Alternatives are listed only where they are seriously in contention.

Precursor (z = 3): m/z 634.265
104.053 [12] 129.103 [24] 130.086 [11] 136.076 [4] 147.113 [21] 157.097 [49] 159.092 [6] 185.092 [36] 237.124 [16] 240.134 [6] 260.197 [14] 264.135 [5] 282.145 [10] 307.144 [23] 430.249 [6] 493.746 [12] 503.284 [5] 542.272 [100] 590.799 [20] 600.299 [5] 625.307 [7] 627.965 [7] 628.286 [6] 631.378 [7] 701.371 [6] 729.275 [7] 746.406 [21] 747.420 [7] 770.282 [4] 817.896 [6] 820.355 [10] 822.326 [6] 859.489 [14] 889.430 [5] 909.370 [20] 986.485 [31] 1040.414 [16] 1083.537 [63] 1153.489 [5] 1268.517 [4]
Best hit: GTVWHKDC[+57.0215]FTC[+57.0215]SN[+0.9840]C[+57.0215]K
Probability: 0.85
Mods: carbamidomethylation on C8, carbamidomethylation on C11, deamidation on N13 and carbamidomethylation on C14
Calculated mass: 1899.7702 Da
Measured neutral mass: 1899.773 Da
Order taken from the database: G1-V3, W4-F9, T10-N13
Fragment ions: 129.103 is y1-H2O, 307.144 is y2, 147.113 is y1, 130.086 is y1-NH3, 240.134 is b3-H2O, 822.326 is y12++, 159.092 is W immonium, 770.282 is y6

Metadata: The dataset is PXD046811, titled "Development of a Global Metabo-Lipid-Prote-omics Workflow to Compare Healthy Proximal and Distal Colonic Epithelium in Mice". The sample is from Mus musculus. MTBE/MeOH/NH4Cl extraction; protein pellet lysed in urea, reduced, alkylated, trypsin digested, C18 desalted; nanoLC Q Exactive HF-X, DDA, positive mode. Conditions of this sample: genotype: wild type; health: healthy. Peptides were generated by digestion with trypsin. Instrument used: Q Exactive HF-X. Fragmentation used: HCD.